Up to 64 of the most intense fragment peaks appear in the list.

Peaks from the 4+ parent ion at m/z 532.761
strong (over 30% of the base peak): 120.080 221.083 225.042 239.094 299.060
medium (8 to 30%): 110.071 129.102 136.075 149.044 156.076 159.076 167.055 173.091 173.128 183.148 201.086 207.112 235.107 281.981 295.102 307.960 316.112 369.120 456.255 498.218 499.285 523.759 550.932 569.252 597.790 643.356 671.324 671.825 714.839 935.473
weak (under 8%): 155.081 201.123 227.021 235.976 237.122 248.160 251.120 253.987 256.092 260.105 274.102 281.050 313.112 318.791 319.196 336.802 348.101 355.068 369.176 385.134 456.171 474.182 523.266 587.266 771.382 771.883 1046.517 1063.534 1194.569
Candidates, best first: {"AEDASLLSFMQGYMKHATK": "99%"}
PTMs: none; Calculated mass: 2127.0129 Da; Explained intensity: 36%; Backbone bonds with an ion: 12 of 18; Protein match: Apolipoprotein C-III (APOC3, P02656); Taxon: Homo sapiens; Precursor neutral mass: 2127.015 Da
Interpreted peaks: {"110.071": "imm. H", "120.080": "imm. F", "129.102": "y1-H2O+", "136.075": "imm. Y", "173.091": "a2+", "201.086": "b2+", "248.160": "y2+", "256.092": "DAS-H2O internal", "274.102": "DAS internal", "316.112": "b3+", "319.196": "y3+", "456.171": "b5-H2O+", "456.255": "y4+", "474.182": "b5+", "523.266": "y9-H2O++", "523.759": "y9-NH3++", "569.252": "b6-H2O+", "587.266": "b6+", "597.790": "y10++", "671.324": "y11++", "671.825": "y11++ 13C", "714.839": "y12++", "771.382": "y13++", "771.883": "y13++ 13C", "935.473": "y8+", "1063.534": "y9+", "1194.569": "y10+"}

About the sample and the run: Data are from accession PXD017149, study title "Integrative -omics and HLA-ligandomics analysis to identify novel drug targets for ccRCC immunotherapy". Source species: Homo sapiens. No digest: the peptides were measured without adding a protease. How were the spectra acquired? On LTQ Orbitrap, using HCD.